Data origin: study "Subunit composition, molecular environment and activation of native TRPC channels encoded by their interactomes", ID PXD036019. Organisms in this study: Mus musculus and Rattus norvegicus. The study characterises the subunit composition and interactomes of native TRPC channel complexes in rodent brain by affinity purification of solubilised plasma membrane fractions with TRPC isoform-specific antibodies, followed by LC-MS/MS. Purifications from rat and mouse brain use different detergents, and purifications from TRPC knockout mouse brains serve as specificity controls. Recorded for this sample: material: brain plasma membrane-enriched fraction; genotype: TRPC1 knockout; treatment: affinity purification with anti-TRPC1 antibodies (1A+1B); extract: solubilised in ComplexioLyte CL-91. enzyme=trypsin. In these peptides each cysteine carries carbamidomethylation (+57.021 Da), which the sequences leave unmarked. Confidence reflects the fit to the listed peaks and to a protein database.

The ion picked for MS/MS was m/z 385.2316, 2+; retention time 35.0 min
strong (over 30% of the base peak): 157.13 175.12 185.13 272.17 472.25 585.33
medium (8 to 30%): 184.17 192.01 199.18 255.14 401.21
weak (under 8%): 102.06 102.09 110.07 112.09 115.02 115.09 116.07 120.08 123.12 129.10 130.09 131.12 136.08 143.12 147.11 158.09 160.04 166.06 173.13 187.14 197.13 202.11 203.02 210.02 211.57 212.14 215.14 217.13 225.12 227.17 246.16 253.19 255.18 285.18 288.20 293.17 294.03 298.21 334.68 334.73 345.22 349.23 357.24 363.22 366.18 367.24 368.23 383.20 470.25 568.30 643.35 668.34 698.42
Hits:
1) ALIAEPR | confident
Modifications: none; Chemical formula: C34H60N10O10; Calculated monoisotopic mass: 768.4494 Da; Error: -1.0 ppm; Backbone bonds with an ion: 6 of 6; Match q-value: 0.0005; Order not shown by the fragments: none
Interpreted peaks: 175.12 is y1, 272.17 is y2, 401.21 is y3, 472.25 is y4, 585.33 is y5, 293.17 is y5 2+, 698.42 is y6, 185.13 is b2, 298.21 is b3, 158.09 is y1-NH3, 255.14 is y2-NH3, 383.20 is y3-H2O, 568.30 is y5-NH3, 157.13 is a2, 199.18 is int LI-CO, 227.17 is int LI, 102.06 is Imm-E, 112.09 is Imm-R-NH3